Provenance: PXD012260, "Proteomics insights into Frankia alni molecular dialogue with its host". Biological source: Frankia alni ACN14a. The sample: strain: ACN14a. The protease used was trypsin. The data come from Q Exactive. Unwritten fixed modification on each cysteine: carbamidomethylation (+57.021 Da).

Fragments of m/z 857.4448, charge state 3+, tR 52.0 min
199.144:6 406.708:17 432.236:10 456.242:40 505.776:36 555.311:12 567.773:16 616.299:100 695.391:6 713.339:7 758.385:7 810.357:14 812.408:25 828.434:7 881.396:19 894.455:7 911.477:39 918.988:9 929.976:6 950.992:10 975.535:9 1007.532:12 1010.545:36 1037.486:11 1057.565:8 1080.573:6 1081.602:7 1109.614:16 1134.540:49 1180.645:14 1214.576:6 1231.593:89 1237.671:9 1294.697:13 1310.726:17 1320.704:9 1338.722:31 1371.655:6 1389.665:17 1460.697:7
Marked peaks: 199.144 is int. VV; 406.708 is b7^2; 456.242 is b8^2; 505.776 is b9^2; 555.311 is b10^2; 567.773 is y11^2; 616.299 is y12^2; 713.339 is b6; 810.357 is y7; 812.408 is b7; 881.396 is y8; 894.455 is b8-NH3; 911.477 is b8; 1010.545 is b9; 1037.486 is y10; 1109.614 is b10; 1134.540 is y11; 1180.645 is b11; 1214.576 is y12-NH3; 1231.593 is y12; 1237.671 is b12; 1310.726 is a13; 1320.704 is b13-H2O; 1338.722 is b13; 1371.655 is y14-H2O; 1389.665 is y14; 1460.697 is y15
First choice: CRPGELVVVVAGTPPGVAGMTNTMR via the M+1 peak, probable, 90%
Modified residues: only the fixed ones
Explained intensity: 86%
Observed mass: 2569.313 Da (M+1 peak)